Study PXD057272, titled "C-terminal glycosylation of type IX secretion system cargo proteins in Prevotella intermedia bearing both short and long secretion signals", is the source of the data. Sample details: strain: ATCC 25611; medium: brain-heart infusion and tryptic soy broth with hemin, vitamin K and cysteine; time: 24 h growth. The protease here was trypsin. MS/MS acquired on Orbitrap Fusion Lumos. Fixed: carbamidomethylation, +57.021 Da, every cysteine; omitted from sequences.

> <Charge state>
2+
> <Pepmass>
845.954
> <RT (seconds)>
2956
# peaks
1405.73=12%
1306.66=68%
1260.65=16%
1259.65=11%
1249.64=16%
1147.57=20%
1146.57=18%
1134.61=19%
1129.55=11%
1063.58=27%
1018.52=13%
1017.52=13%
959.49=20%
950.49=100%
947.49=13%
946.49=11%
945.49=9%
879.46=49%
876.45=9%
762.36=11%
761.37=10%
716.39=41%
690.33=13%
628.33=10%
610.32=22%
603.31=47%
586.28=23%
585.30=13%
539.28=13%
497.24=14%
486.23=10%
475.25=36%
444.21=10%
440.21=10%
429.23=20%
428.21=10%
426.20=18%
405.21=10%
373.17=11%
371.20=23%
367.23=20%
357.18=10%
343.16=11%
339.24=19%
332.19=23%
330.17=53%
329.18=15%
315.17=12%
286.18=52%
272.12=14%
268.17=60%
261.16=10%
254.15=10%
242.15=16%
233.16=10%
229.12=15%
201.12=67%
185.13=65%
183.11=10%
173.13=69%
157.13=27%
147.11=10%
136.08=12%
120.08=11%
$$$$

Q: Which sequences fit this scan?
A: IATVGDAIAYIQE(+14.02)NAK
Estimated probability: 0.90

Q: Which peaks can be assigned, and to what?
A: 147.11: y(1), 332.19: y(3), 475.25: y(4), 603.31: y(5), 716.39: y(6), 879.46: y(7), 950.49: y(8), 1063.58: y(9), 1134.61: y(10), 1249.64: y(11), 1306.66: y(12), 1405.73: y(13), 185.13: b(2), 286.18: b(3), 628.33: b(7), 201.12: y(2)-NH3, 315.17: y(3)-NH3, 585.30: y(5)-H2O, 586.28: y(5)-NH3, 268.17: b(3)-H2O, 367.23: b(4)-H2O, 539.28: b(6)-H2O, 610.32: b(7)-H2O, 157.13: a(2), 242.15: internal IQ, 272.12: internal QE(+14.02), 329.18: internal ATVG, 343.16: internal VGDA, 357.18: internal GDAI, 373.17: internal TVGD, 405.21: internal YIQ, 136.08: imm. Y

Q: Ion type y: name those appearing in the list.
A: y1, y3, y4, y5, y6, y7, y8, y9, y10, y11, y12 and y13.

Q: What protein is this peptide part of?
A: Acyl carrier protein (acpP, A0A0H5AYS5), residues 63 to 78.

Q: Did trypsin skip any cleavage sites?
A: Count: 0.

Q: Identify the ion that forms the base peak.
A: The ion y(8) accounts for m/z 950.49: the last 8 residues (AYIQENAK), charge 1+.